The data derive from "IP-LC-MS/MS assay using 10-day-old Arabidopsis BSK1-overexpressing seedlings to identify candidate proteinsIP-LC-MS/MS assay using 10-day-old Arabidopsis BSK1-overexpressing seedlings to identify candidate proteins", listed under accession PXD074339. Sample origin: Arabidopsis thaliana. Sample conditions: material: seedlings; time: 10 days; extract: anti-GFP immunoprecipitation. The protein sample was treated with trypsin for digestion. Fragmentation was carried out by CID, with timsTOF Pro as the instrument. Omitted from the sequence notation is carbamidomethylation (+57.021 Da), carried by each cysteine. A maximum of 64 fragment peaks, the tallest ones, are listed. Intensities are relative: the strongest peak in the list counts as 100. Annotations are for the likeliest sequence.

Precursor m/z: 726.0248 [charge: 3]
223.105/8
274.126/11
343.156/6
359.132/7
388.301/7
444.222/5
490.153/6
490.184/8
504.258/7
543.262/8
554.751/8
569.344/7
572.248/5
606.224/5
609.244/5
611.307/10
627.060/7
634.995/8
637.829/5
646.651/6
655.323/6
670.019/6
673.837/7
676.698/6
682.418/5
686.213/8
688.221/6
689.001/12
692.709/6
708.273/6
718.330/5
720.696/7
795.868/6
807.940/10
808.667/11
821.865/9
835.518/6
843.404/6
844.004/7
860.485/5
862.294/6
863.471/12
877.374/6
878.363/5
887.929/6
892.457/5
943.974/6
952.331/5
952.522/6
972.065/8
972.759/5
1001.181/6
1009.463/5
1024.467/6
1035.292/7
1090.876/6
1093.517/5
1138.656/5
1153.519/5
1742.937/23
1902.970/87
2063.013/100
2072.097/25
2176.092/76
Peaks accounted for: y16 = 2063.013; y15 = 1902.970; parent = 2176.092; y14 = 1742.937; y14-NH3^2 = 863.471; b2 = 274.126; y15^3 = 634.995; y4 = 569.344; b13-NH3^2 = 795.868
Best hit: ICCEAEKVFNQDLFFKK - 90%
Monoisotopic mass: 2175.0493 Da
Explained intensity: 47%
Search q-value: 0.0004
Stretches of unproven order: E4-L13, F14-K17